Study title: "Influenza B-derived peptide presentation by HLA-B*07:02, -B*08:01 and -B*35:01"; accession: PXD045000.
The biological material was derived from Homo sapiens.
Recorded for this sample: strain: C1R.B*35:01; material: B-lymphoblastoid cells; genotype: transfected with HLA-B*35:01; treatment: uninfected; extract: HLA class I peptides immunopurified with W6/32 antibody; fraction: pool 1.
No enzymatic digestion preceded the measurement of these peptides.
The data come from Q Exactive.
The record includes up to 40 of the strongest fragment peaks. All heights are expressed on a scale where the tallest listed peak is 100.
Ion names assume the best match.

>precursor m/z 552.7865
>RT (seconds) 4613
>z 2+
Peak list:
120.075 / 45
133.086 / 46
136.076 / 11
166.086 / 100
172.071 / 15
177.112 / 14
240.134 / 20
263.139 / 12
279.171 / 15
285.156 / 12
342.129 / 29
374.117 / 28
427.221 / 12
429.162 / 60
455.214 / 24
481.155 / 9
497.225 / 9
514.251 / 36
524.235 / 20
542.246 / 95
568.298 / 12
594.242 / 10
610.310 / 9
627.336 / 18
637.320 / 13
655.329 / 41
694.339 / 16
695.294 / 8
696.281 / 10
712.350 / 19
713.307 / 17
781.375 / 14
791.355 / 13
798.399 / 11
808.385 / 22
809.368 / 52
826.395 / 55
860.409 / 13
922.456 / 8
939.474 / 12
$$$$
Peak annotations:
- 166.086: y1
- 172.071: internal GN
- 279.171: y2
- 285.156: internal IGN
- 342.129: internal PED
- 429.162: b4
- 455.214: internal PEDI
- 514.251: a5
- 524.235: b5-H2O
- 542.246: b5
- 568.298: internal PEDII
- 627.336: a6
- 637.320: b6-H2O
- 655.329: b6
- 694.339: b7-H2O
- 712.350: b7
- 798.399: a8
- 808.385: b8-H2O
- 809.368: b8-NH3
- 826.395: b8
- 922.456: b9-NH3
- 939.474: b9
Best candidate: SPEDIIGNIF
Match confidence: near certain
Modified residues: none | Chemical formula: C50H77N11O17 | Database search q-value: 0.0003 | Protein: Replication factor C subunit 2 (RFC2, P35250) | Position in protein: 291-300